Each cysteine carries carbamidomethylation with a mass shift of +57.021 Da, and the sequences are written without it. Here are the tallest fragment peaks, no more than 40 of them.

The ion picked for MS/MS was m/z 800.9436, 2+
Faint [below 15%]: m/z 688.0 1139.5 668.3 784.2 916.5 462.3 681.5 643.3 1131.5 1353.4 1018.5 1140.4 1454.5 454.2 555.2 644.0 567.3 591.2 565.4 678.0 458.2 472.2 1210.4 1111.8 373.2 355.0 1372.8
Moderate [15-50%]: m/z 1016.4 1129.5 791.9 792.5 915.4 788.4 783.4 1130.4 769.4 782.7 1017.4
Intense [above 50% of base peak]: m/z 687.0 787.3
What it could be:
#1 VESGVLTKPVEAE(+14.02)TK: highly likely, 85%
Chemical formula: C70H121N17O25
Calculated monoisotopic mass: 1599.8720 Da
Cleavages seen: 8 of 14
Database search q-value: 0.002
Measured neutral mass: 1599.873 Da
Residues the ladder does not order: V1-E2, G4-V5, P9-V10, A12-K15
Matched peaks: 355.0 = b4-H2O, 454.2 = b5-H2O, 458.2 = y8++, 462.3 = y4, 472.2 = b5, 565.4 = y10++, 567.3 = b6-H2O, 591.2 = y5, 643.3 = y12++, 668.3 = b7-H2O or b13-H2O++, 687.0 = y13++, 769.4 = y7-H2O, 787.3 = y7, 788.4 = y7 isotope, 791.9 = parent-H2O++, 915.4 = y8, 916.5 = y8 isotope, 1016.4 = y9, 1017.4 = y9 isotope, 1129.5 = y10, 1130.4 = y10 isotope, 1139.5 = b11, 1140.4 = b11 isotope, 1372.8 = y13

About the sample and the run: The biological source of the sample is Homo sapiens. Experimental condition: strain: MCF-7; material: cells; extract: immunoprecipitate, in-gel trypsin digest. The protease used was trypsin. Expect fragment mass errors of up to 0.5 m/z.